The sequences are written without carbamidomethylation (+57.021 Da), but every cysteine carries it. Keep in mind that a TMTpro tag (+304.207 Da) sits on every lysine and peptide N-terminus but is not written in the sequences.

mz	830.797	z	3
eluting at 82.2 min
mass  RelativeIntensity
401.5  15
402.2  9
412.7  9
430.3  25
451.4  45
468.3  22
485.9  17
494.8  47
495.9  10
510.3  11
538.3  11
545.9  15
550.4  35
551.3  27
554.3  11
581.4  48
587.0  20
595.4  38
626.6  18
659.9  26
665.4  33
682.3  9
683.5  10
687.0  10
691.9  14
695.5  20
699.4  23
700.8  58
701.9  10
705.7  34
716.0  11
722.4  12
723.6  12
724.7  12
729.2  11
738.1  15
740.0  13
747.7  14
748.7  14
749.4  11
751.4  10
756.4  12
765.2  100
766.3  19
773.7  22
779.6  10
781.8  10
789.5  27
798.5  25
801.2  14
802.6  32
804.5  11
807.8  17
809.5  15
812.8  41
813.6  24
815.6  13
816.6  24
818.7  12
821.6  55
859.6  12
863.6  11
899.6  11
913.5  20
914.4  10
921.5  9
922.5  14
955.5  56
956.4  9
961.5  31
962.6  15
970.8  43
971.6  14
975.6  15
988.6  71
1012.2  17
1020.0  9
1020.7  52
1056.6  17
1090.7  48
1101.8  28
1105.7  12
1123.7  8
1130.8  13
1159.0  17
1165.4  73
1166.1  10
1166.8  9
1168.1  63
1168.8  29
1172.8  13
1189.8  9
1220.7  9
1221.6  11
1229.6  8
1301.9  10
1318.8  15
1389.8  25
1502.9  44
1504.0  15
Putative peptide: YLPSPLDVEAIEGHDVK
How sure: high, 99%
Runners-up: nothing close
Elemental formula: C101[13C]14H182N22[15N]4O34 | Explained intensity: 40% | Bond coverage: 14 of 16 | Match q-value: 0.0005 | Protein match: Elongation factor G (fusA, A0A5P2AW13) | Residues: 290-306 | Precursor neutral mass: 2489.369 Da | Residues the ladder does not order: P3-S4, P5-L6
What each peak is: y1 451.4; y2 550.4; y3 665.4; y4 802.6; y5 859.6; y6 988.6; y6^2 494.8; y7 1101.8; y8^2 587.0; y10^2 700.8; y13^2 863.6; y15^2 955.5; y16^2 1012.2; b1 468.3; b2 581.4; b6 975.6; b7 1090.7; b8 1189.8; b8^2 595.4; b9 1318.8; b9^2 659.9; b10 1389.8; b10^2 695.5; b11 1502.9; b12^2 816.6; b14^2 913.5; b16^2 1020.7; b11 iso1 1504.0

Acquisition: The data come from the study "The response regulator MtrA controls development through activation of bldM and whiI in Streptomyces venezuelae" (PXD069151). Origin (species): Streptomyces venezuelae. The study asks how the response regulator MtrA controls development in Streptomyces venezuelae, whose deletion mutant is bald on R2YE but sporulates on MYM agar. Wild-type and mtrA deletion strains were grown on MYM or R2YE (without glucose) agar and compared by TMT-multiplexed proteomics. Sample conditions: strain: NRRL B-65442; material: mycelium from agar colonies; time: 5 days; mixed channels: wild type and mtrA deletion, each on MYM agar and R2YE agar; genome: NZ_CP018074.1. Digestion was done with trypsin. Mass spectrometer: Orbitrap Eclipse. Fragmentation method: CID. MS2 resolution: low (0.5 m/z tolerance).